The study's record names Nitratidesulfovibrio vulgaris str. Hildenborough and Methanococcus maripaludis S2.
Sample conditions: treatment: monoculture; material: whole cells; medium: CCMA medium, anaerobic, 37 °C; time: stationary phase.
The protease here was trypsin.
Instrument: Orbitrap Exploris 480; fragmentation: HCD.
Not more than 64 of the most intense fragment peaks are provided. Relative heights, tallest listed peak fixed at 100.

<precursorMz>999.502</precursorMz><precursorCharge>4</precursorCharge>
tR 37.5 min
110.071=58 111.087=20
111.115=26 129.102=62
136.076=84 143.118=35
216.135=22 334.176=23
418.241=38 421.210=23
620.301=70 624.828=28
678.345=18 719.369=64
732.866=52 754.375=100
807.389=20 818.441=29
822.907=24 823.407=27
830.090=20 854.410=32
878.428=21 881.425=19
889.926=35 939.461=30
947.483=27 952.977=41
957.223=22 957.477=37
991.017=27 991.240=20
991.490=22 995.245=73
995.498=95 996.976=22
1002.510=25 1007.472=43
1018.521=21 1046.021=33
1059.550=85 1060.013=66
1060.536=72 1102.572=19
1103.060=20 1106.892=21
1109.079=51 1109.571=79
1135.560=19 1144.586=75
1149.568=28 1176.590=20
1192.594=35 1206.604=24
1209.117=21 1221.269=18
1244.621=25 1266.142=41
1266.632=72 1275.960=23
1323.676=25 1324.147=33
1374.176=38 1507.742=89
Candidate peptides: {"GLYSKEEAEKLTDNEAVNVIFHPGFSTAEVVSDVSGR": "99%"}
Mods: none | Formula: C175H272N46O61 | Calculated mass: 3993.9596 Da | Cleavages seen: 26 of 36 | Taxon: Methanococcus maripaludis
Fragment annotation: Imm-H at 110.07, Imm-Y at 136.08, a2 at 143.12, internal-SK at 216.14, b3 at 334.18, y4 at 418.24, b4 at 421.21, y6 at 620.30, b11^2 at 624.83, b6 at 678.35, y7 at 719.37, b13^2 at 732.87, y15^2 at 754.38, b7 at 807.39, y8 at 818.44, y16^2 at 822.91, y16^2 13C at 823.41, b22^3 at 830.09, b15^2 at 854.41, b8 at 878.43, b16^2 at 889.93, b17^2 at 939.46, y9 at 947.48, y18^2 at 952.98, p-NH3^4 at 995.25, p-NH3^4 13C at 995.50, y19^2 at 1002.51, b9 at 1007.47, y10 at 1018.52, b19^2 at 1046.02, y20^2 at 1059.55, b20^2 at 1102.57, y21^2 at 1109.08, b10 at 1135.56, y22^2 at 1144.59, y32^3 at 1149.57, y12 at 1206.60, y23^2 at 1209.12, y34^3 at 1221.27, b22^2 at 1244.62, y24^2 at 1266.14, y26^2 at 1374.18, y15 at 1507.74